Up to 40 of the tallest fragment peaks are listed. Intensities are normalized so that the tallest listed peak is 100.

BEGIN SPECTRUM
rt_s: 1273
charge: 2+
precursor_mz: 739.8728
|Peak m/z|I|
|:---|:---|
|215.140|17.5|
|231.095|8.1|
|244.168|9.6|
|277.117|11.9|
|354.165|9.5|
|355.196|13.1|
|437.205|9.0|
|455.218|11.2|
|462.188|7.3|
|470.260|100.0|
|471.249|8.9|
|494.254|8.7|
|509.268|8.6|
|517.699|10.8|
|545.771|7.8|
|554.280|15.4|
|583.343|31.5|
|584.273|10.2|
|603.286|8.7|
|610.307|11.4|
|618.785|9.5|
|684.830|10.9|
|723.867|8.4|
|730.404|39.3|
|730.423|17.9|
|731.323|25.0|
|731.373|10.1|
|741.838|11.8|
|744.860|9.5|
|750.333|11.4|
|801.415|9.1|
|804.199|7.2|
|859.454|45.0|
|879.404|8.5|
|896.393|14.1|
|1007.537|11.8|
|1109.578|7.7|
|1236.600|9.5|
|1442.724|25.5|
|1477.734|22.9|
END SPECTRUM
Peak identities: y2 +PK at 244.17 | y4 +PE at 470.26 | y5 +I at 583.34 | y6 +F at 730.40 | y7 +E at 859.45 | y9++ +TF at 554.28 | y10 +E at 1236.60 | b7 at 896.39 | y3-H2O at 355.20 | y9-NH3++ at 545.77 | y10-NH3++ at 610.31 | b3-H2O at 354.17 | b4-H2O at 455.22 | b6-H2O at 731.32 | a2 at 215.14 | parent-NH3++ at 731.37 | internal ET at 231.10 | internal FE at 277.12
Ranked matches:
1. EIETFEFIPEPK - very strong
Mods: none | Elemental formula: C70H103N13O22 | Explained intensity: 61% | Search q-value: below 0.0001 | From protein: Arrestin-related trafficking adapter 10 (ART10, P18634) | Measured neutral mass: 1477.731 Da

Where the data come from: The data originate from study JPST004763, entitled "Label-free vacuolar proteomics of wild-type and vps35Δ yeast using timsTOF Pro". The analysed material came from Saccharomyces cerevisiae. Recorded for this sample: strain: BY4741; material: isolated vacuoles; genotype: vps35 deletion; time: stationary phase. Digestion was done with trypsin. Data acquired on timsTOF Pro.